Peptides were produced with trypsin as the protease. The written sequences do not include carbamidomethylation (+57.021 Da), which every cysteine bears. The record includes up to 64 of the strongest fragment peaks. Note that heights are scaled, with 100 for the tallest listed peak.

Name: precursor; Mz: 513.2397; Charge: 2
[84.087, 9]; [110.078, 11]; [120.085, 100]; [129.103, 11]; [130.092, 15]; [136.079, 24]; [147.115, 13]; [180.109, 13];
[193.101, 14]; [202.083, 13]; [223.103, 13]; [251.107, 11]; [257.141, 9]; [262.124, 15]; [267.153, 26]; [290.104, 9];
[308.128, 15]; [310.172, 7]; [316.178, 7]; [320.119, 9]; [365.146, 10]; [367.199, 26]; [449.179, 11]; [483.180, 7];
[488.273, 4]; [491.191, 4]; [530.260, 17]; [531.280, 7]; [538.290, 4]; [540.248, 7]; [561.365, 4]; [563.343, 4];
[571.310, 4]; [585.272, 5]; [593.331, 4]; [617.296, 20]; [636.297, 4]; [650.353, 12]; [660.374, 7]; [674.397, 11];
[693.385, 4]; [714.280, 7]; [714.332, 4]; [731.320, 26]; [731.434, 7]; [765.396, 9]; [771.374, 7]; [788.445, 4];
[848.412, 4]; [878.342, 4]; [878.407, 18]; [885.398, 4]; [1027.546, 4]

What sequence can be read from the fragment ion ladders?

The precursor is at m/z 513.2397, its charge is 2+, and its neutral mass is 1024.465 Da.

The y-ion series, read from the C-terminus, with a start of 19.018 (water plus a proton):
y1 147.115: +128.097 = K
y2 310.172: +163.057 = Y
y3 367.199: +57.027 = G
y4 530.260: +163.061 = Y
y5 617.296: +87.036 = S
y7 878.407: +261.111 = tentatively F + N, order unknown
Mass difference, last y ion to MH+: 147.07 = F

Putting the steps together: F<261.111>SYGYK. This is not a full sequence.

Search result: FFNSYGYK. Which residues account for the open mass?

- FN: calculated 261.111, observed 261.111
Calculated mass 1024.465 Da; observed 1024.465 Da.

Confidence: high
Matched peaks: 129.103 is y1-H2O | 147.115 is y1 | 267.153 is a2 | 308.128 is internal-SYG | 310.172 is y2 | 365.146 is internal-NSY | 367.199 is y3 | 530.260 is y4 | 617.296 is y5 | 878.407 is y7